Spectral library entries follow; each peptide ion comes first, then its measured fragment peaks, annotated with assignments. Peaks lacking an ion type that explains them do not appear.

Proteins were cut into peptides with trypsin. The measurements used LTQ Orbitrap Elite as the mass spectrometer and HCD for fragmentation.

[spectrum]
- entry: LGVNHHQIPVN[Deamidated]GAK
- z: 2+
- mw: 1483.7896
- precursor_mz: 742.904
  [129.102, 31%] [y_1-H2O]
  [130.086, 10%] [y_1-NH3]
  [147.113, 27%] [y_1]
  [218.151, 11%] [y_2]
  [275.172, 41%] [y_3]
  [390.198, 75%] [y_4]
  [493.286, 13%] [a_5]
  [521.280, 17%] [b_5]
  [551.292, 16%] [y_10++]
  [586.320, 100%] [y_6]
  [658.342, 28%] [b_6]
  [734.402, 48%] [parent-NH3++]
  [786.405, 35%] [b_7]
  [871.493, 15%] [a_8]
  [882.446, 14%] [b_8-NH3]
  [899.483, 79%] [b_8]
  [964.521, 28%] [y_9]
  [1210.641, 27%] [b_11]
Assignment confidence: secure, 99%

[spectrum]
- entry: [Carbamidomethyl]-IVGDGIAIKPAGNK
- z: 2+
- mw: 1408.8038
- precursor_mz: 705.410
  [129.103, 39%] [y_1-H2O]
  [130.087, 9%] [y_1-NH3]
  [143.118, 79%] [a_1]
  [147.113, 19%] [y_1]
  [242.187, 63%] [a_2]
  [261.155, 9%] [y_2]
  [270.180, 14%] [b_2]
  [424.219, 6%] [b_4-H2O]
  [442.232, 7%] [b_4]
  [486.268, 36%] [y_5]
  [499.255, 13%] [b_5]
  [614.364, 15%] [y_6]
  [620.361, 13%] [y_13++]
  [683.364, 100%] [b_7]
  [727.438, 8%] [y_7]
  [798.487, 24%] [y_8]
  [968.596, 16%] [y_10]
  [1083.607, 7%] [y_11]
  [1140.639, 62%] [y_12]
  [1239.712, 15%] [y_13]
Assignment confidence: probable, 85%